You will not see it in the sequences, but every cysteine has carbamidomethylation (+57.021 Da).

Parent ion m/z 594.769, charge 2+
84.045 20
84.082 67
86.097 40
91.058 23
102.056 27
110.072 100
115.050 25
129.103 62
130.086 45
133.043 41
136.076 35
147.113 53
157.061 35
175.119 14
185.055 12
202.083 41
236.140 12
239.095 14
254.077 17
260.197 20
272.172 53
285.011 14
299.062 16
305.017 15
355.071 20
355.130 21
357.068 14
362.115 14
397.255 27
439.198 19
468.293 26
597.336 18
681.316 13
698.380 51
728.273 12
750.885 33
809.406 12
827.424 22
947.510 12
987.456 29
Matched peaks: 147.113 [y1], 260.197 [y2], 397.255 [y3], 468.293 [y4], 597.336 [y5], 698.380 [y6], 827.424 [y7], 987.456 [y8], 202.083 [b2], 362.115 [b3], 129.103 [y1-H2O], 130.086 [y1-NH3], 809.406 [y7-H2O], 185.055 [b2-NH3], 84.045 [imm. E-H2O], 84.082 [imm. K-NH3], 86.097 [imm. L/I], 102.056 [imm. E], 110.072 [imm. H], 133.043 [imm. C(cam)]
Suggested sequence: SNCETEAHLK, 0.99
PTMs: only the fixed ones; Chemical formula: C47H77N15O19S; Monoisotopic mass: 1187.5241 Da; Intensity explained: 64%; Backbone bonds with an ion: 8 of 9; Neutral mass: 1187.523 Da

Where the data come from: organism=Plasmodium falciparum 3D7. Experimental condition: genotype: episomal PfRbx1-myc expression; treatment: Myc-Trap immunoprecipitation; extract: anti-Myc immunoprecipitate eluate. For digestion, trypsin was used. These are HCD spectra acquired on Q Exactive HF.